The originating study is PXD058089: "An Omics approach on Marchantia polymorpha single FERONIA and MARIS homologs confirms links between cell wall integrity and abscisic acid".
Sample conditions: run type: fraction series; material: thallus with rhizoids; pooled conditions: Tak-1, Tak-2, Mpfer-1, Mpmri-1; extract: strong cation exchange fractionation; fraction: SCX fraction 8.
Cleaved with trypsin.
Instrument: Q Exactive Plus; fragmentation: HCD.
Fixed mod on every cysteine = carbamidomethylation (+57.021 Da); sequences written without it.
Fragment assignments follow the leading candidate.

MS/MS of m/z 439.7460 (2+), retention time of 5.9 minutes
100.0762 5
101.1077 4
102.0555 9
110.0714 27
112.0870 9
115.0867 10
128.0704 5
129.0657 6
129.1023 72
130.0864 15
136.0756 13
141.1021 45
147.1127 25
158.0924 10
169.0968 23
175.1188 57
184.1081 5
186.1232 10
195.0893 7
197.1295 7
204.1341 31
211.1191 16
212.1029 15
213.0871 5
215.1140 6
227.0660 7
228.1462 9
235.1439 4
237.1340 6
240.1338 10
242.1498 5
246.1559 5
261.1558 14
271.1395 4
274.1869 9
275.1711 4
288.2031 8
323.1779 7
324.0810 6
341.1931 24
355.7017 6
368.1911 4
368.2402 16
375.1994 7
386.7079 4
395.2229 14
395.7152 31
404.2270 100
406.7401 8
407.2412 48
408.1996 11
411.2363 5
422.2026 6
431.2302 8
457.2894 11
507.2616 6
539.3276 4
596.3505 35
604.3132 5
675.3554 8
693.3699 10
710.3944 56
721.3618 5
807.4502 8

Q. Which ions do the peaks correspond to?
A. 147.1127 [y1+], 204.1341 [y2+], 341.1931 [y3+], 539.3276 [y5+], 596.3505 [y6+], 710.3944 [y7+], 355.7017 [y7++], 807.4502 [y8+], 404.2270 [y8++], 169.0968 [b2+], 675.3554 [b7+], 129.1023 [y1-H2O+], 130.0864 [y1-NH3+], 186.1232 [y2-H2O+], 693.3699 [y7-NH3+], 395.7152 [y8-NH3++], 422.2026 [b5-NH3+], 141.1021 [a2+], 431.2302 [prec-NH3++], 184.1081 [int PN-CO], 195.0893 [int HG], 212.1029 [int PN], 237.1340 [int VH], 271.1395 [int NGV], 368.1911 [int PNGV], 101.1077 [Imm-K], 110.0714 [Imm-H]

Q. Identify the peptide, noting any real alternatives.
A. APNGVVHGK
Certainty: 0.99

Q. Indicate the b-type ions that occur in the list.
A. b2 and b7.

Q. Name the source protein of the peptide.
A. anthranilate synthase (AXG93_1550s1130, A0A176WQ25), residues 172 to 180.

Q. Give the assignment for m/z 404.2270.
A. The annotation at m/z 404.2270 is y8++, which stands for the last 8 residues (PNGVVHGK), charge 2+.

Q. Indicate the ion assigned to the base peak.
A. The annotation at m/z 404.2270 is y8++, which stands for the last 8 residues (PNGVVHGK), charge 2+.